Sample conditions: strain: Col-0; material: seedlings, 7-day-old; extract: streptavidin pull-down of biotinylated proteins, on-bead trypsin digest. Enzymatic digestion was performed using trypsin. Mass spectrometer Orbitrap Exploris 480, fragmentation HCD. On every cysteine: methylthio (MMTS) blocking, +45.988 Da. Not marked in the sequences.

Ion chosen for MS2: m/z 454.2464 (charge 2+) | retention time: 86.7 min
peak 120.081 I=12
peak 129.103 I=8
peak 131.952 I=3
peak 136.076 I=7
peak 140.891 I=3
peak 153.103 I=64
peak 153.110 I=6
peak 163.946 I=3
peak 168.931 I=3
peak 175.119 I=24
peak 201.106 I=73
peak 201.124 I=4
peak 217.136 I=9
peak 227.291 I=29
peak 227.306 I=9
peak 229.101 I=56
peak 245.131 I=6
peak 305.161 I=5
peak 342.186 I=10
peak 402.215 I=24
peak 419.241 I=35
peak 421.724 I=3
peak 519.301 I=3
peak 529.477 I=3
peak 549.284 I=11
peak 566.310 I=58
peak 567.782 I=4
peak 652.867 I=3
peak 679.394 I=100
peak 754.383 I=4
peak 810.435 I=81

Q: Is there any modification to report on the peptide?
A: No modification to report.

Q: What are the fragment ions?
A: [(175.119, "y1 +R"), (419.241, "y3 +PF"), (566.310, "y4 +F"), (679.394, "y5 +I"), (810.435, "y6 +M"), (229.101, "b2 +PM"), (342.186, "b3 +I"), (305.161, "y2-NH3"), (402.215, "y3-NH3"), (549.284, "y4-NH3"), (201.106, "a2"), (217.136, "int MI-CO"), (245.131, "int MI"), (120.081, "immonium F")]

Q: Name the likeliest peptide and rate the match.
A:
- PMIFPFR - near certain

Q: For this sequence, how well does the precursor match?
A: The theoretical value, m/z 454.2466, yields a relative error of -0.4 ppm.

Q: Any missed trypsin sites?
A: No missed cleavages.